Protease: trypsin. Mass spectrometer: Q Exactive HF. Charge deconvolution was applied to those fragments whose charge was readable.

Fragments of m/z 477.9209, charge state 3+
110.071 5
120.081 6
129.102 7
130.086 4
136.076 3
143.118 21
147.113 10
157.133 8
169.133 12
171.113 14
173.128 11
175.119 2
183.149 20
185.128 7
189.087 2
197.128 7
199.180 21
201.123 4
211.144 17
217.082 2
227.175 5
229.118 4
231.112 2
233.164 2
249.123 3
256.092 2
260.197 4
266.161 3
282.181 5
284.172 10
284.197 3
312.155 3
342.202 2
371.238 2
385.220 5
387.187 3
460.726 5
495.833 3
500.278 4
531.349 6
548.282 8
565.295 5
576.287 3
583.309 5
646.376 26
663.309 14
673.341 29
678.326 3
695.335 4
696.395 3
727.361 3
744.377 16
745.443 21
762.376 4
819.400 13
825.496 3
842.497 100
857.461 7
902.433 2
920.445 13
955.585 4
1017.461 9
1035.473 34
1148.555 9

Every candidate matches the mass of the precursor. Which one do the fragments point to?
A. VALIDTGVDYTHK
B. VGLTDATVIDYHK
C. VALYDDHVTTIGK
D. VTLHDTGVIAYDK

Result: A, VALIDTGVDYTHK.

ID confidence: very high, 99%
Interpreted peaks: 110.071 -> immonium H; 129.102 -> y1-H2O; 130.086 -> y1-NH3; 136.076 -> immonium Y; 143.118 -> a2; 147.113 -> y1; 171.113 -> b2; 266.161 -> y2-H2O; 284.172 -> y2; 284.197 -> b3; 342.202 -> internal-LID; 385.220 -> y3; 387.187 -> internal-IDTG; 460.726 -> y8++; 548.282 -> y4; 663.309 -> y5; 762.376 -> y6; 819.400 -> y7; 902.433 -> y8-H2O; 920.445 -> y8; 1017.461 -> y9-H2O; 1035.473 -> y9; 1148.555 -> y10